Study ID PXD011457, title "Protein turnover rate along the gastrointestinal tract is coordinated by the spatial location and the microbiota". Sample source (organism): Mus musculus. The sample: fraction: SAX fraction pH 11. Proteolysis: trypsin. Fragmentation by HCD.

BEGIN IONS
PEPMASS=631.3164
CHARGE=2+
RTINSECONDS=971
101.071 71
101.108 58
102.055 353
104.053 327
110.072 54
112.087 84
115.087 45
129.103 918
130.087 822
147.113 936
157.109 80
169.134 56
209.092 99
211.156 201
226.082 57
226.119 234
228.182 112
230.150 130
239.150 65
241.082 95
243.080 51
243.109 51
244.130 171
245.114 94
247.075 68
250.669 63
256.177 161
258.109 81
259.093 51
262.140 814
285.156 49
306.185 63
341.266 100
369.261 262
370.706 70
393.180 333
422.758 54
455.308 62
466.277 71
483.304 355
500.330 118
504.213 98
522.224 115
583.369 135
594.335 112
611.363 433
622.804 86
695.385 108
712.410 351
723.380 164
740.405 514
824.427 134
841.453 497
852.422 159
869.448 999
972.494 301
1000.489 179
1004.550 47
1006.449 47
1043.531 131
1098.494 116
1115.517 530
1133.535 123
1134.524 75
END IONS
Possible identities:
1) RVLNQEEMDK [near certain]
Modifications: none
Precursor error: +4.0 ppm
Cleavages seen: 8 of 9
Source protein: Caspase-1 (Casp1, P29452)
Protein positions: 33-42
Species: Mus musculus
Measured neutral mass: 1260.618 Da
Fragment assignments: Q immonium 101.071 | K immonium 101.108 | E immonium 102.055 | M immonium 104.053 | R-NH3 immonium 112.087 | y1-H2O 129.103 | y1-NH3 130.087 | y1 147.113 | a2 228.182 | b2-NH3 239.150 | internal EE-H2O 241.082 | internal NQ 243.109 | y2-H2O 244.130 | y2-NH3 245.114 | internal MD 247.075 | b2 256.177 | internal QE 258.109 | internal EE 259.093 | y2 262.140 | b5++ 306.185 | a3 341.266 | b3 369.261 | b6++ 370.706 | y3 393.180 | a4 455.308 | b4-NH3 466.277 | b4 483.304 | y4-H2O 504.213 | y4 522.224 | a5 583.369 | b5-NH3 594.335 | b5 611.363 | p-NH3++ 622.804 | a6 712.410 | b6-NH3 723.380 | b6 740.405 | a7 841.453 | b7-NH3 852.422 | b7 869.448 | a8 972.494 | b8 1000.489 | y8 1006.449 | b9-NH3 1098.494 | b9 1115.517